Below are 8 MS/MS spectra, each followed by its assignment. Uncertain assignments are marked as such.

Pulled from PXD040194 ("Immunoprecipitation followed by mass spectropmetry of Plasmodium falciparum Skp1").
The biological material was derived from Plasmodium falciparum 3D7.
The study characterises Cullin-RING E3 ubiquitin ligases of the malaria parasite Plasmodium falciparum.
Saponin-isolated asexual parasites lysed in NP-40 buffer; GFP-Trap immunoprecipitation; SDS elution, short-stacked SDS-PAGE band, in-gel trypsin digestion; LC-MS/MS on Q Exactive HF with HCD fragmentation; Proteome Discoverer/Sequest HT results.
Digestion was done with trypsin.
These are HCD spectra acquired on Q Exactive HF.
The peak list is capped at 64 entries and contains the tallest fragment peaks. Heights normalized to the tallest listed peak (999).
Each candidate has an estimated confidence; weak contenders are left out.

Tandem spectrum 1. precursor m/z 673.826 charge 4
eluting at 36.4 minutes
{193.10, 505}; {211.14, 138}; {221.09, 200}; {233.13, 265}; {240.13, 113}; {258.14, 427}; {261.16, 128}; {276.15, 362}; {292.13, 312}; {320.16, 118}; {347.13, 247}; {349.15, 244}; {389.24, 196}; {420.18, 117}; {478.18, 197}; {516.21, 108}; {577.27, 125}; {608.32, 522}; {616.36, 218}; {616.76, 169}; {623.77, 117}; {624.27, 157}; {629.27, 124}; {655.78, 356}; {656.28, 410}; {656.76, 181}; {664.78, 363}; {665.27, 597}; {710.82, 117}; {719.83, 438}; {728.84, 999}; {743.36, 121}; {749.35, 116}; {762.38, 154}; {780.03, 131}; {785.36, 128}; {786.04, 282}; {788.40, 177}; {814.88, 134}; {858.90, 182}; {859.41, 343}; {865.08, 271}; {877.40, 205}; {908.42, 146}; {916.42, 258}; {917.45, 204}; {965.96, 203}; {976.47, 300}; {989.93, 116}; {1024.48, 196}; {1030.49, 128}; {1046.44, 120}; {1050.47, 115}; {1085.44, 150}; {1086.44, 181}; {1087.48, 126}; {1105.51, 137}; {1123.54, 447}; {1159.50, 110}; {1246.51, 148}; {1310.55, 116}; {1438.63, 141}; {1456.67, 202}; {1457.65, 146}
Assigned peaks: nothing assigned
Top candidate: none found
Neutral mass: 2691.275 Da

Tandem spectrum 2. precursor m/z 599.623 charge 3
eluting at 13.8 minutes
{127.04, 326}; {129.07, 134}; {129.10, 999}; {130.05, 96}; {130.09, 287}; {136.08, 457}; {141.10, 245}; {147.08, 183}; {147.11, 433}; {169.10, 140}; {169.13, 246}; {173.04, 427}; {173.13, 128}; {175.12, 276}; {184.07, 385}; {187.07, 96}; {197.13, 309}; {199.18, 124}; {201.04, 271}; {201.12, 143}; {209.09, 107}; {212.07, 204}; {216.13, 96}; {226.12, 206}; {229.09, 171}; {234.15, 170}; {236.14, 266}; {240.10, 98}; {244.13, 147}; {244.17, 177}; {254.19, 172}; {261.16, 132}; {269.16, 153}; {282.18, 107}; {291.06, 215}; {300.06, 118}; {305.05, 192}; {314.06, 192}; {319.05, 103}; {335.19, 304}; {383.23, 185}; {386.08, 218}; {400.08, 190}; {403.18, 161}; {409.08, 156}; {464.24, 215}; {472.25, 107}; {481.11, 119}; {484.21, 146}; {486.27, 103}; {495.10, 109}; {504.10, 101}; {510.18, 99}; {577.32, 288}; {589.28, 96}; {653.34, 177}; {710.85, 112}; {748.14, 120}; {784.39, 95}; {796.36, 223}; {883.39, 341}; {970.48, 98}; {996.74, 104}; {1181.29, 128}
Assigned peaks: 129.10: y1-H2O, 130.09: y1-NH3, 147.11: y1, 212.07: b2-NH3, 216.13: y2-H2O, 229.09: b2, 234.15: y2, 335.19: y3, 464.24: y4, 577.32: y5, 589.28: y10++, 653.34: y11++, 710.85: y12++, 784.39: y13++
Top candidate: NNFDKNDENKLETSK selected as M+1
Match confidence: firm
Formula: C74H118N22O30
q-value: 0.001
Protein: 26S proteasome regulatory subunit RPN10, putative (PF3D7_0807800, Q8IAR6)
Position in protein: 373-387
Organism: Plasmodium falciparum
Neutral mass: 1795.847 Da (M+1 peak)
Residues whose order the peaks leave open: N6-K10

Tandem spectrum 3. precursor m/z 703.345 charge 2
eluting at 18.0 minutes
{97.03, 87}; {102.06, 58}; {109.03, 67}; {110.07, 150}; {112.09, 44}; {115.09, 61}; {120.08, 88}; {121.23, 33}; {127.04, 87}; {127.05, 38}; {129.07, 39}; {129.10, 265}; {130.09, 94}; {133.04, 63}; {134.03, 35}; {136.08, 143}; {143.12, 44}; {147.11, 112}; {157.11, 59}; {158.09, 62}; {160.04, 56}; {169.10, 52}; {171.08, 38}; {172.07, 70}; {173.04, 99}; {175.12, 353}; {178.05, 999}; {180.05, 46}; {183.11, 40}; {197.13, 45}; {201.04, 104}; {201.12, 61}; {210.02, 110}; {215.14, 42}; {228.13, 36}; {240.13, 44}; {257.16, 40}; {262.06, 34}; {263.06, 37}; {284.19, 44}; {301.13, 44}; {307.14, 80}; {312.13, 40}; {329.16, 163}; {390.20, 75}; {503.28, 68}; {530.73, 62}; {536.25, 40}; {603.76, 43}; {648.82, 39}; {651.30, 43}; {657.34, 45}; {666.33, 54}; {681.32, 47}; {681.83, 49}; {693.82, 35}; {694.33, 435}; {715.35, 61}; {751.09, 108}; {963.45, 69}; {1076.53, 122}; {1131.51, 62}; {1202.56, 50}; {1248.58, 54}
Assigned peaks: 112.09: R-NH3 immonium, 133.04: C(cam) immonium, 157.11: y1-H2O, 158.09: y1-NH3, 175.12: y1, 257.16: y2-NH3, 312.13: b3-NH3, 329.16: b3, 530.73: b9++, 694.33: prec-NH3++, 715.35: b6, 963.45: y8, 1076.53: y9, 1131.51: b10, 1248.58: y11
Top candidate: RGDIC(cam)IC(cam)NAAVR selected as M+1
Match confidence: firm
Formula: C55H97N21O18S2
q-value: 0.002
Protein: Purine nucleoside phosphorylase (PNP, Q8I3X4)
Position in protein: 102-113
Organism: Plasmodium falciparum
Neutral mass: 1404.675 Da (M+1 peak)
Residues whose order the peaks leave open: G2-D3, C5-I6, C7-A9

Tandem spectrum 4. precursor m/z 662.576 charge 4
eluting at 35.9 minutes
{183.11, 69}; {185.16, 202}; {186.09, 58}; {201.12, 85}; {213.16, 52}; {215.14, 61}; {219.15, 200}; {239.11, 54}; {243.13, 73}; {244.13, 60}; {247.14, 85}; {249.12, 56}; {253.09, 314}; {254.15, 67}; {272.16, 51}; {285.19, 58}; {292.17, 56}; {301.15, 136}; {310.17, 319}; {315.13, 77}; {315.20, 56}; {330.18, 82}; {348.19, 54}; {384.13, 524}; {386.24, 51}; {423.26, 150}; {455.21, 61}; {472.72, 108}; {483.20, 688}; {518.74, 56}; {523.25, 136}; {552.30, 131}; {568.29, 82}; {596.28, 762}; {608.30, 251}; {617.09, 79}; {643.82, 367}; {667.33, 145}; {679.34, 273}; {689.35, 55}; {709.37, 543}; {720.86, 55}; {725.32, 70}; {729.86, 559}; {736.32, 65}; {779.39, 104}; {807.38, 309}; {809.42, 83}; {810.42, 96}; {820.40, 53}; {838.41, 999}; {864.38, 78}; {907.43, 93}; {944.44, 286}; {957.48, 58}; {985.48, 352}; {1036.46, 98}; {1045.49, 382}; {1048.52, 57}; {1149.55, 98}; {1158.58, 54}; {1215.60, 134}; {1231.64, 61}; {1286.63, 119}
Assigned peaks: 183.11: internal VT-H2O, 185.16: internal VL-CO, 201.12: internal VT, 213.16: internal VL, 215.14: internal IT, 219.15: internal FV-CO, 243.13: internal LE, 244.13: internal TAA, 247.14: internal FV, 253.09: b2, 254.15: internal VTA-H2O, 272.16: internal VTA, 292.17: y2-H2O, 301.15: internal TAAG, 310.17: y2, 330.18: internal FVT-H2O, 348.19: internal FVT, 384.13: b3, 423.26: y3, 455.21: a4, 483.20: b4, 552.30: y4, 568.29: a5, 596.28: b5, 667.33: y5, 709.37: b6, 810.42: a7, 820.40: b7-H2O, 838.41: b7, 957.48: a8, 985.48: b8
Top candidate: DHMVLLEFVTAAGITH(cam)GMDELYK
Match confidence: tentative
Alternatives: DHMVLLEFVTAAGITHGM(cam)DELYK [speculative]
These differ only in where the modification sits.
Neutral mass: 2646.275 Da

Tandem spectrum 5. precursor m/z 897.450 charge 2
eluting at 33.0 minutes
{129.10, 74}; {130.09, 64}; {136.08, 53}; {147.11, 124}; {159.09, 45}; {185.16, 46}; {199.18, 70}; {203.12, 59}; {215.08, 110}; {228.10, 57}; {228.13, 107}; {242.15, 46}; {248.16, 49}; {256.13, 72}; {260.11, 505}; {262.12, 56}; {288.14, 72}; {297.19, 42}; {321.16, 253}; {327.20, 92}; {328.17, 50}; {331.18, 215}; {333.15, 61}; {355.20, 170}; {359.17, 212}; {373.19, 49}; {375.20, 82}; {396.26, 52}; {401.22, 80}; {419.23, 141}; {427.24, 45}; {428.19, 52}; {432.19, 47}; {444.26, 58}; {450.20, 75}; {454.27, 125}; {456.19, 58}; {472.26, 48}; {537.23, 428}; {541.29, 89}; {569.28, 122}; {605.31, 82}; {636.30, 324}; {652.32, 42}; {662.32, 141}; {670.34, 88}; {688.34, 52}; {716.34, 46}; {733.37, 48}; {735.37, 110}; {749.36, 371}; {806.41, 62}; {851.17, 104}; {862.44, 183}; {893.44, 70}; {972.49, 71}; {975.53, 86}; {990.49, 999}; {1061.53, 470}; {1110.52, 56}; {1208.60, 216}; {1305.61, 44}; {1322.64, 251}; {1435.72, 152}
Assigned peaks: 129.10: y1-H2O, 130.09: y1-NH3, 147.11: y1, 228.13: internal LN, 256.13: internal APS, 260.11: b3, 262.12: internal NF, 288.14: internal GMV, 321.16: y2, 327.20: internal VLN, 331.18: a4, 333.15: internal NFA, 355.20: internal PSAV, 359.17: b4, 375.20: internal LNF, 401.22: internal GMVL, 432.19: y3-H2O, 444.26: a5, 450.20: y3, 454.27: internal PSAVV, 472.26: b5, 537.23: y4, 569.28: b6-NH3, 636.30: y5, 716.34: b7-NH3, 733.37: b7, 735.37: y6, 806.41: y7, 893.44: y8, 990.49: y9, 1061.53: y10, 1208.60: y11, 1305.61: y12-NH3, 1322.64: y12, 1435.72: y13
Top candidate: AGMVLNFAPSAVVSEC(pam)K
Match confidence: good
Formula: C78H128N20O24S2
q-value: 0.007
Protein: Elongation factor 1-alpha (PF3D7_1357000, Q8I0P6)
Position in protein: 260-276
Organism: Plasmodium falciparum
Neutral mass: 1792.885 Da
Residues whose order the peaks leave open: A1-M3

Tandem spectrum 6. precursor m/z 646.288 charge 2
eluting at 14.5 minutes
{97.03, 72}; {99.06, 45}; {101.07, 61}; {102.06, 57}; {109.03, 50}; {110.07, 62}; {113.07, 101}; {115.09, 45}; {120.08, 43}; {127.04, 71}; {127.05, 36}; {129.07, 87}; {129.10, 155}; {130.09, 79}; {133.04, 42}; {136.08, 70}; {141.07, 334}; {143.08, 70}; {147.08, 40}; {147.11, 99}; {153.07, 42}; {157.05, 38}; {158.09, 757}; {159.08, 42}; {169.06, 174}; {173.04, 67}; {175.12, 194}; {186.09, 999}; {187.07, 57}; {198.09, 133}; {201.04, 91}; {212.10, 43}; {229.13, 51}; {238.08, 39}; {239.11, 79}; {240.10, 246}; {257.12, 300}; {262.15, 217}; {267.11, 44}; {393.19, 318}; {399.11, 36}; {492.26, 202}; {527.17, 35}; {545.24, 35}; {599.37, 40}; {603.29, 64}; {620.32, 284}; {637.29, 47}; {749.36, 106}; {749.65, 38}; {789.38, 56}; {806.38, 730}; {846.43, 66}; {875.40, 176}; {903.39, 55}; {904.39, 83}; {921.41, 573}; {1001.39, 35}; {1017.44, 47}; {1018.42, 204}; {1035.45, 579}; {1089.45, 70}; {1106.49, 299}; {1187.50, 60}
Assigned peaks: 101.07: Q immonium, 102.06: E immonium, 115.09: internal AA-CO, 143.08: internal AA, 158.09: a2, 159.08: internal GE-CO, 169.06: b2-NH3, 175.12: y1, 186.09: b2, 187.07: internal GE, 229.13: a3, 239.11: b3-H2O, 240.10: b3-NH3, 257.12: b3, 262.15: y2, 393.19: y3, 492.26: y4, 545.24: y10-NH3++, 603.29: y5-NH3, 620.32: y5, 749.36: y6, 806.38: y7, 903.39: y8-H2O, 904.39: y8-NH3, 921.41: y8, 1017.44: y9-H2O, 1018.42: y9-NH3, 1035.45: y9, 1106.49: y10
Top candidate: NAANN(deam)GEQVMSR
Match confidence: firm
Formula: C49H82N18O21S
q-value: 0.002
Protein: Knob-associated histidine-rich protein (PF3D7_0202000, Q9TY99)
Position in protein: 624-635
Organism: Plasmodium falciparum
Neutral mass: 1290.561 Da
Residues whose order the peaks leave open: N1-A2

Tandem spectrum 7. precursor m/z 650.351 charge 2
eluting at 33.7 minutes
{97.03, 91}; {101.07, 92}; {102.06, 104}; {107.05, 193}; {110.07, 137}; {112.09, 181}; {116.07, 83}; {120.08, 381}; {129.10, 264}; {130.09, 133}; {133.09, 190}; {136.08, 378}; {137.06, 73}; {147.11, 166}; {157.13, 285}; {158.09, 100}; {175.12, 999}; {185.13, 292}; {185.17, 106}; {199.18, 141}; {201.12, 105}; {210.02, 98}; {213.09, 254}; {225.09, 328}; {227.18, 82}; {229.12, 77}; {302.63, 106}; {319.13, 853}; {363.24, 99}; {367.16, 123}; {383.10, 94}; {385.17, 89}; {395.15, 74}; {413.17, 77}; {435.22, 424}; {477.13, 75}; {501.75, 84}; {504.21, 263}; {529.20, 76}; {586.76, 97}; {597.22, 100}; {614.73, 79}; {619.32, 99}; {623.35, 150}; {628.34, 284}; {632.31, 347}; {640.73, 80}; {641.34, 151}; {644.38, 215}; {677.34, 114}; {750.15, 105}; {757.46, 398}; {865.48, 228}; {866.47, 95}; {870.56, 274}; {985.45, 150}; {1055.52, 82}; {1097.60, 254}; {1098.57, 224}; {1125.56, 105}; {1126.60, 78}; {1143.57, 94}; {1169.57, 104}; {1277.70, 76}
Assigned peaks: 102.06: E immonium, 112.09: R-NH3 immonium, 136.08: Y immonium, 157.13: a2, 158.09: y1-NH3, 175.12: y1, 185.13: b2, 435.22: b4, 501.75: y8++, 623.35: y5, 641.34: prec-H2O++, 677.34: b6, 865.48: y7, 985.45: y8-NH3, 1125.56: b10, 1169.57: y10-NH3
Top candidate: LALDLEIATYR, carrying a sodium ion in place of a proton (+21.982 Da) at an undetermined site
Match confidence: tentative
Alternatives: LALDIEIATYR + a sodium ion in place of a proton (+21.982 Da) (site open) [tentative]
Mass alone cannot separate the I and L versions.
Neutral mass: 1298.687 Da

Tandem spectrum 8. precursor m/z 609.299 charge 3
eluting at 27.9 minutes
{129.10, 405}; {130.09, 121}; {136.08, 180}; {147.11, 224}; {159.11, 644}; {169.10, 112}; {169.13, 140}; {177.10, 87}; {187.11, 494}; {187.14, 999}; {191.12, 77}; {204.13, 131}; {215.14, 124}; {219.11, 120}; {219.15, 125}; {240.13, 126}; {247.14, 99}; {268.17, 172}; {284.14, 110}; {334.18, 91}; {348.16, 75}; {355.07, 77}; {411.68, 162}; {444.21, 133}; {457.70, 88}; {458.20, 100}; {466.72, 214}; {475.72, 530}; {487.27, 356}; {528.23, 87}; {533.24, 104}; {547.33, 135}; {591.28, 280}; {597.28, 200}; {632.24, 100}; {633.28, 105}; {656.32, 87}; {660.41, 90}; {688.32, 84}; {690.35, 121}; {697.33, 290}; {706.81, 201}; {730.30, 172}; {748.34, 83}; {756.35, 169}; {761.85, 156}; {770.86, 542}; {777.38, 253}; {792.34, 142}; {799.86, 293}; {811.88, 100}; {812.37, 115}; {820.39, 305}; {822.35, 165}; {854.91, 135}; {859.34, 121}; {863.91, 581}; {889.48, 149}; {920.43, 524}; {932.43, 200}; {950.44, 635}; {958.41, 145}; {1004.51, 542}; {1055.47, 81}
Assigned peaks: 129.10: y1-H2O, 130.09: y1-NH3, 147.11: y1, 159.11: a2, 169.10: b2-H2O, 187.11: b2, 204.13: y2, 268.17: b3-H2O, 334.18: internal SVF, 348.16: internal FAE, 457.70: b8++, 487.27: y4, 533.24: y9++, 597.28: y10++, 688.32: y12-H2O++, 697.33: y12++, 761.85: y13-H2O++, 770.86: y13++, 811.88: b14++, 820.39: y14++, 854.91: y15-H2O++, 863.91: y15++
Top candidate: VSVFAEKDPSQIPWGK with a calcium ion in place of two protons (+37.947 Da) (unlocalised)
Match confidence: good
Protein: Glyceraldehyde-3-phosphate dehydrogenase (PF3D7_1462800, Q8IKK7)
Position in protein: 74-89
Organism: Plasmodium falciparum
Neutral mass: 1824.875 Da